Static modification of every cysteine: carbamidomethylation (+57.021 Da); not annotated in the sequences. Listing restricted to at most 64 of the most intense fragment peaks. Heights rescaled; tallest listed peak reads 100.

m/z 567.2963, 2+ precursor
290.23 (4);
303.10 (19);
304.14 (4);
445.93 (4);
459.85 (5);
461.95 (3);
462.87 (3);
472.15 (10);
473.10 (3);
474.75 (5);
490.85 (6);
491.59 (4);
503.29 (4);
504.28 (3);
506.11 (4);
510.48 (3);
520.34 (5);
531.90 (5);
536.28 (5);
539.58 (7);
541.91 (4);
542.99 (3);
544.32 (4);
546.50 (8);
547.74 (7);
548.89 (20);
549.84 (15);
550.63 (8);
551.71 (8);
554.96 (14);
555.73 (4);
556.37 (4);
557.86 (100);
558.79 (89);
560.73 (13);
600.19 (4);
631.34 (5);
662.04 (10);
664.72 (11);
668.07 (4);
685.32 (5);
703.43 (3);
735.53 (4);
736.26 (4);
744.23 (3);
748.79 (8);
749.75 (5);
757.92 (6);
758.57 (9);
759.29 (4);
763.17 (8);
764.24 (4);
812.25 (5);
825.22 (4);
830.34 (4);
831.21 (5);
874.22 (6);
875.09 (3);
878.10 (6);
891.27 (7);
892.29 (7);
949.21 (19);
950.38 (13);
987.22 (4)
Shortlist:
1. LAADYQPDIK: confident, 99%
Formula: C51H80N12O17; Calculated mass: 1132.5764 Da; Precursor mass error: +1.4 ppm; Share of listed intensity explained: 32%; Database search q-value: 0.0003; From protein: Thioredoxin domain-containing protein (KP509_14G067600, A0A8T2TB02); Protein positions: 136-145; Species: Ceratopteris richardii; Precursor neutral mass: 1132.578 Da; Order taken from the database: L1-A2, A3-D4
Peak labels: y4 at 472.15, y5 at 600.19, y6 at 763.17, y8 at 949.21, b6 at 662.04, b7 at 759.29, b8 at 874.22, b9 at 987.22, precursor-H2O++ at 557.86, y4 13C at 473.10, y6 13C at 764.24, b8 13C at 875.09, y8 13C at 950.38

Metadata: Material from Ceratopteris richardii was analysed. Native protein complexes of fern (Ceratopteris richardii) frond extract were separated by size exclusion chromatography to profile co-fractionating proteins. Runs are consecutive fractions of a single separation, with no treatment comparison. Sample conditions: run type: fraction series; material: frond extract; extract: native extract, size exclusion chromatography. Digestion was done with trypsin. MS instrument: Orbitrap Fusion. The fragment scans are low resolution (about ±0.5 m/z).